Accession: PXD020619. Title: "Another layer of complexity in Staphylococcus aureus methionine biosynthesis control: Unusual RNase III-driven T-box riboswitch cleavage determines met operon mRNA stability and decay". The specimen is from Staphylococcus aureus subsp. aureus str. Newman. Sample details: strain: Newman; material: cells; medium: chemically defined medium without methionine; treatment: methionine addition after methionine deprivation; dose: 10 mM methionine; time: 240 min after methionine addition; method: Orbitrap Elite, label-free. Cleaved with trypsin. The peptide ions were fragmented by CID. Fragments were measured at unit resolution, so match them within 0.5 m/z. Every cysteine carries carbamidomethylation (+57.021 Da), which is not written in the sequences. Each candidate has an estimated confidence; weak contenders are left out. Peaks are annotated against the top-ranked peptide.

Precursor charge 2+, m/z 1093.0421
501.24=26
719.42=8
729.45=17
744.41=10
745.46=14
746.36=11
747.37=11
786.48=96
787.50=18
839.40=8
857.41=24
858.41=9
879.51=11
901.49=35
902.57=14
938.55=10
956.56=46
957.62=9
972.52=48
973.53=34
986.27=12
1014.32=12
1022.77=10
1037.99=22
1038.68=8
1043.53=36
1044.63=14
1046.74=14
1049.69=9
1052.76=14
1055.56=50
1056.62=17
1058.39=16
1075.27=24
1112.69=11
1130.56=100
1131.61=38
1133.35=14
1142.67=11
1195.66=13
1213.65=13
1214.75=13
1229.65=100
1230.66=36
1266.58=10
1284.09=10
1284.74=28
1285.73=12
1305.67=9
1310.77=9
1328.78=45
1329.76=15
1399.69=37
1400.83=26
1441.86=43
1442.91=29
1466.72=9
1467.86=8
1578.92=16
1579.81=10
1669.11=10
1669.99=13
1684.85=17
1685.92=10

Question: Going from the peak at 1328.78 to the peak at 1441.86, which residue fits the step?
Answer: Delta = 113.08; match: leucine or isoleucine (L/I) (residue mass 113.08).

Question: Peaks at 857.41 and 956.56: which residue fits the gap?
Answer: Subtraction gives 99.15, which matches the residue mass of valine (V) (99.07).

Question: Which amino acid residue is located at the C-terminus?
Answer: Arginine [R].

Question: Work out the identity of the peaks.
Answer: y4 = 501.24 | y6 = 729.45 | b8 = 744.41 | y7 = 786.48 | y7+i = 787.50 | b9-18 = 839.40 | b9 = 857.41 | b9+i = 858.41 | y8 = 901.49 | y8+i = 902.57 | b10-18 = 938.55 | b10 = 956.56 | b10+i = 957.62 | y9 = 972.52 | y9+i = 973.53 | b11-17 = 1038.68 | y10 = 1043.53 | y10+i = 1044.63 | b11 = 1055.56 | b11+i = 1056.62 | y11 = 1130.56 | y11+i = 1131.61 | b12 = 1142.67 | b13-18 = 1195.66 | b13 = 1213.65 | y12 = 1229.65 | y12+i = 1230.66 | b14 = 1284.74 | b14+i = 1285.73 | y13 = 1328.78 | y13+i = 1329.76 | b15 = 1399.69 | b15+i = 1400.83 | y14 = 1441.86 | y14+i = 1442.91 | b18 = 1684.85 | b18+i = 1685.92

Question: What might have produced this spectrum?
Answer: AAQMDGGILVVSAADGPMPQTR
Conf.: near certain, 99%
Close rivals: none

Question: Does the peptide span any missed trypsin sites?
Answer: No missed cleavages.

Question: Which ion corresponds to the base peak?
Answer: The ion y12 accounts for m/z 1229.65: the last 12 residues (VSAADGPMPQTR), charge 1+.

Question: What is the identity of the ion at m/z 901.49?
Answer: m/z 901.49 is due to y8, that is, the last 8 residues (DGPMPQTR), charge 1+.